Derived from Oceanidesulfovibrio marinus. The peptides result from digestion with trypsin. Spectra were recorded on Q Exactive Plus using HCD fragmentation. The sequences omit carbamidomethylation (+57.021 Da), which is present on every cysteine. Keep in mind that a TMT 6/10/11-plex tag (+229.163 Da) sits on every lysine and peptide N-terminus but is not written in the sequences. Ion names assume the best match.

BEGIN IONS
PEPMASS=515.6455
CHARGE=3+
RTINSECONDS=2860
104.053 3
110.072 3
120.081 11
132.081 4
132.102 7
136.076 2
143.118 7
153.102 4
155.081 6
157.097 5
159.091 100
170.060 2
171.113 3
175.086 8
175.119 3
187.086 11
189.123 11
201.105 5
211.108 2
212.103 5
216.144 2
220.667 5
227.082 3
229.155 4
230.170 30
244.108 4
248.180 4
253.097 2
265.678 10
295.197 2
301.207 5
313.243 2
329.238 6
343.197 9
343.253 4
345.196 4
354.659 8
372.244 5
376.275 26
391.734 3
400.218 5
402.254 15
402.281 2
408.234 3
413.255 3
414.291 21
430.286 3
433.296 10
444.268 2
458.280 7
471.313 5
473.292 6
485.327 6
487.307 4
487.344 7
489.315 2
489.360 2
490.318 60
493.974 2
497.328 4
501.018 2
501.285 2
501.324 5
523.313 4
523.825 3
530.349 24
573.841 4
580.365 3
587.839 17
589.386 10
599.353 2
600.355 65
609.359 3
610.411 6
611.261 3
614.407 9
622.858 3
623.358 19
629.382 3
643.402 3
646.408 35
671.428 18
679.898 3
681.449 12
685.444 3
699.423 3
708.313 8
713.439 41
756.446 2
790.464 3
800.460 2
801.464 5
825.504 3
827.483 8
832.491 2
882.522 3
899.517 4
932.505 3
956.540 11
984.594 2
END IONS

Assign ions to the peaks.
ion	m/z
y1	376.28
y2	490.32
y3	589.39
y3(2+)	295.20
y4	646.41
y5	832.49
y6(2+)	473.29
y9(2+)	622.86
b1	301.21
b2	372.24
b3	485.33
b4	600.36
b5	713.44
b6	899.52
b7	956.54
y4-NH3	629.38
y5-NH3(2+)	408.23
a5	685.44
int(GV)	157.10
int(WG)	244.11
immonium W	159.09
whole tag	230.17

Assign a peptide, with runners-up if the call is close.
AALDLWGVNK (99%)

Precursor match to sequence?
Calculated m/z 515.6449 implies an error of +1.2 ppm.

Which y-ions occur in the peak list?
y1, y2, y3, y4, y5, y6 and y9.

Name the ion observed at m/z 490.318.
The peak at m/z 490.318 belongs to y2, i.e. the last 2 residues (NK), charge 1+.

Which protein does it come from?
PAS domain-containing protein (DQK91_01835, A0A6P1ZLK2), residues 37 to 46.